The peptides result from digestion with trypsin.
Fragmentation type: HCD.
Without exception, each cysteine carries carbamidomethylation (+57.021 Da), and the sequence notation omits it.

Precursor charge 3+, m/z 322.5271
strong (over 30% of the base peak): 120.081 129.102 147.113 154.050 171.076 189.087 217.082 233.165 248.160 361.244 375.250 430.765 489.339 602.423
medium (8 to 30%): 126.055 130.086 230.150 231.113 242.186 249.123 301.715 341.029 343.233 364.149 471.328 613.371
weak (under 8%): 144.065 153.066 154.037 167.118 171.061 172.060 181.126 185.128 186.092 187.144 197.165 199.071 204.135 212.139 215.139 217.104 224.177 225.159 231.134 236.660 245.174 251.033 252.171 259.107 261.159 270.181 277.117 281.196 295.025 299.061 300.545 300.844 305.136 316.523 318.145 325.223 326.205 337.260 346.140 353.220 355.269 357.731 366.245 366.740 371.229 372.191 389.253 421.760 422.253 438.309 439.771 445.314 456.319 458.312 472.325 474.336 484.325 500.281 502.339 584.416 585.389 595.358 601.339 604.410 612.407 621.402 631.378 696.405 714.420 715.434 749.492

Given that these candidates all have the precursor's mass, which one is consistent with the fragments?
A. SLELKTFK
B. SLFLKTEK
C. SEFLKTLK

C, sequence SEFLKTLK.

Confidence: 0.95
Identified fragments: immonium F at 120.081, y1-H2O+ at 129.102, y1-NH3+ at 130.086, y1+ at 147.113, y3++ at 181.126, int(TL-CO) at 187.144, a2+ at 189.087, b2-H2O+ at 199.071, int(KT-H2O) at 212.139, int(TL) at 215.139, b2+ at 217.082, int(KT) at 230.150, int(FL-CO) at 233.165, y4-NH3++ at 236.660, y2-H2O+ at 242.186, y4++ at 245.174, int(EF-CO) at 249.123, int(EF-H2O) at 259.107, int(FL) at 261.159, int(EF) at 277.117, y5++ at 301.715, precursor-H2O+++ at 316.523, y3-H2O+ at 343.233, b3-H2O+ at 346.140, y3+ at 361.244, b3+ at 364.149, y6-H2O++ at 366.245, y6-NH3++ at 366.740, y6++ at 375.250, int(FLK) at 389.253, y7-H2O++ at 430.765, y7++ at 439.771, int(LKTL) at 456.319, y4-H2O+ at 471.328, y4+ at 489.339, y5-H2O+ at 584.416, y5+ at 602.423, y6+ at 749.492